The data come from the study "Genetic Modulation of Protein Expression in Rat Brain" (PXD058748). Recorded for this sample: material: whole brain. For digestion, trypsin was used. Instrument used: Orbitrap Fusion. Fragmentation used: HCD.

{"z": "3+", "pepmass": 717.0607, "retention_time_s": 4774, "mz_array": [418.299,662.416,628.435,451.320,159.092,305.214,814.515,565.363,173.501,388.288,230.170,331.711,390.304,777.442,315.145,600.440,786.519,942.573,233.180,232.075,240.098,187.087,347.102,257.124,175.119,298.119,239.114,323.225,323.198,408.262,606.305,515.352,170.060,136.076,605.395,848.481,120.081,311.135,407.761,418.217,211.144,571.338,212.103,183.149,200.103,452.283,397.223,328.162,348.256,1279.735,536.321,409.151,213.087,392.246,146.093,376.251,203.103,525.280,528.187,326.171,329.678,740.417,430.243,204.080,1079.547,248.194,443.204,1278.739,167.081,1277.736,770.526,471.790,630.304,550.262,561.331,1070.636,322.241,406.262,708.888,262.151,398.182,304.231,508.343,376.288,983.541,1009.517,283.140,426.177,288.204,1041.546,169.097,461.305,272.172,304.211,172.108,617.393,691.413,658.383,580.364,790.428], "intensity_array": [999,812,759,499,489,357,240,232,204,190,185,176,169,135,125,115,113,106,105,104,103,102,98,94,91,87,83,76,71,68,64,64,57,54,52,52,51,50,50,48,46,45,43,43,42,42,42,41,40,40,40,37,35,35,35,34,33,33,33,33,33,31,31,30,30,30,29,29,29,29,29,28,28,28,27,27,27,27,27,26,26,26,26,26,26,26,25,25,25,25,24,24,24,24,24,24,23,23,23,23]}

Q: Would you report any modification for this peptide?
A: Modified: yes (a TMTpro tag on the N-terminus, carbamidomethylation on C8 and a TMTpro tag on K13).

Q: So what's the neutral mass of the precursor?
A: 2148.160 Da. Working: subtract the proton mass 1.00728 from the m/z, then multiply by 3.

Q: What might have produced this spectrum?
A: (tmtpro)-LPLWQQAC(cam)ADPNK(tmtpro) (99%)

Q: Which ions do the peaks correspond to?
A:
159.092 → immonium W
172.108 → int. QA-CO
183.149 → int. PL-CO
200.103 → int. QA
204.080 → int. AC(cam)-CO
211.144 → int. PL
212.103 → int. PN
213.087 → int. DP
232.075 → int. AC(cam)
257.124 → int. QQ
305.214 → cleaved tag
315.145 → int. WQ
323.198 → y3-NH3^2+
328.162 → int. QQA
331.711 → y3^2+
347.102 → int. C(cam)AD
390.304 → a1
397.223 → int. PLW
418.299 → b1
443.204 → int. WQQ
451.320 → y1
515.352 → b2
525.280 → int. PLWQ
565.363 → y2
600.440 → a3
628.435 → b3
662.416 → y3
777.442 → y4
786.519 → a4
814.515 → b4
848.481 → y5
942.573 → b5
1070.636 → b6
1079.547 → y7

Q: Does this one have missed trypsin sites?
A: Missed cleavages: none.

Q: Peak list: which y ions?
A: y1, y2, y3, y4, y5 and y7.

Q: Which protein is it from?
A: BAR/IMD domain-containing adapter protein 2 (Baiap2, Q6GMN2), residues 223 to 235.